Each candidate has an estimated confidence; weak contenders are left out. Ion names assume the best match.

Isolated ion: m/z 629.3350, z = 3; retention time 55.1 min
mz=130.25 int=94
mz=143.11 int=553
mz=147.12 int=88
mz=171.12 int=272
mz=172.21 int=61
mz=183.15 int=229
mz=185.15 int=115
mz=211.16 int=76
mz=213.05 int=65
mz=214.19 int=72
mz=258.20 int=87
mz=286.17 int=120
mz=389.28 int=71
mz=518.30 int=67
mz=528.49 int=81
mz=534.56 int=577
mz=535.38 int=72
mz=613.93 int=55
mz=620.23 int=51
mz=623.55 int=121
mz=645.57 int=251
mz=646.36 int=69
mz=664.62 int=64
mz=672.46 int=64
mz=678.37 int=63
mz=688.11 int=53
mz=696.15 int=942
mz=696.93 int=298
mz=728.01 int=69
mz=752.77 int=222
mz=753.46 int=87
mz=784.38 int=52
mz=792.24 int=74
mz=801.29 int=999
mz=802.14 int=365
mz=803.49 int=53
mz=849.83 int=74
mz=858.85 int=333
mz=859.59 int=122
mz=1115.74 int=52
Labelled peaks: 143.11 [a2], 147.12 [y1], 171.12 [b2], 258.20 [a3 or y2-H2O], 286.17 [b3], 389.28 [y3], 518.30 [y4], 528.49 [y14-H2O^3+], 534.56 [y14^3+], 623.55 [prec-H2O^3+], 645.57 [y11^2+], 696.15 [y12^2+], 752.77 [y13^2+], 801.29 [y14^2+], 858.85 [y15^2+]
Match: GLDPITTGQLTRDEIEK
Certainty: 99%
Formula: C80H136N22O30
Mass error: +2.1 ppm
Backbone bonds with an ion: 8 of 16
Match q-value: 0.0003
Order not fixed by the main ion series: G1-L2, T7-D13, I15-E16

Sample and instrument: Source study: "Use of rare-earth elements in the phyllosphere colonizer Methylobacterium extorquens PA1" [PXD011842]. Material from Methylorubrum extorquens PA1 was analysed. Sample details: strain: PA1; material: bacterial cells. enzyme=trypsin. The fragmentation method was HCD, and the measurements were made on Orbitrap Fusion. MS2 resolution: low (0.5 m/z tolerance).